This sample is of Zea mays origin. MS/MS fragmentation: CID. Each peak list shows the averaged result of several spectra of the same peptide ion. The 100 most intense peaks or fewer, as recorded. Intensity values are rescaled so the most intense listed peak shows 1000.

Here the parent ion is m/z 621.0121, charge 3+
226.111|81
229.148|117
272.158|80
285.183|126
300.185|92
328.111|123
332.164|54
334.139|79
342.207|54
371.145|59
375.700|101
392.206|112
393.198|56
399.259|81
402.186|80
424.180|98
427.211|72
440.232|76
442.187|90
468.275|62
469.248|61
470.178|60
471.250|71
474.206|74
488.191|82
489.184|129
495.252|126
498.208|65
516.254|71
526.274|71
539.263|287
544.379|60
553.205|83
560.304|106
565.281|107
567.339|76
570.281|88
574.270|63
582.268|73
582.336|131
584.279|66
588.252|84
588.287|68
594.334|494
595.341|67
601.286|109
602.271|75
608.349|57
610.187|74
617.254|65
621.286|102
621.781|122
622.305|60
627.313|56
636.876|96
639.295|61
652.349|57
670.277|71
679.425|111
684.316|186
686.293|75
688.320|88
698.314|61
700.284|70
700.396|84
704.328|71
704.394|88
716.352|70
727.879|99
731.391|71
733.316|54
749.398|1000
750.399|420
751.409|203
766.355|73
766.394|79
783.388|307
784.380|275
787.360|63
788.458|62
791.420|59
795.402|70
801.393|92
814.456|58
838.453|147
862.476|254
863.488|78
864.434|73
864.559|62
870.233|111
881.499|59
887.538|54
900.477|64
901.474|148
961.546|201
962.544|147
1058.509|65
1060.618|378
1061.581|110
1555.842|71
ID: LAETDATVVVLPLFHVH 0.99
Mods: none
Chemical formula: C87H137N21O24
Calculated monoisotopic mass: 1860.0145 Da
Ion assignments: internal-ATV 272.16, internal-TVV 300.19, y3+ 392.21, internal-TVVV 399.26, y4+ 539.26, internal-PLFHV 594.33, internal-PLFHV isotope 595.34, b6+ 601.29, y5+ 652.35, b7-H2O+ 684.32, y6+ 749.40, y6+ isotope 750.40, y6+ 2nd isotope 751.41, b8-H2O+ 783.39, b8-H2O+ isotope 784.38, b8+ 801.39, y7+ 862.48, y7+ isotope 863.49, b9+ 900.48, y8+ 961.55, y8+ isotope 962.54, y9+ 1060.62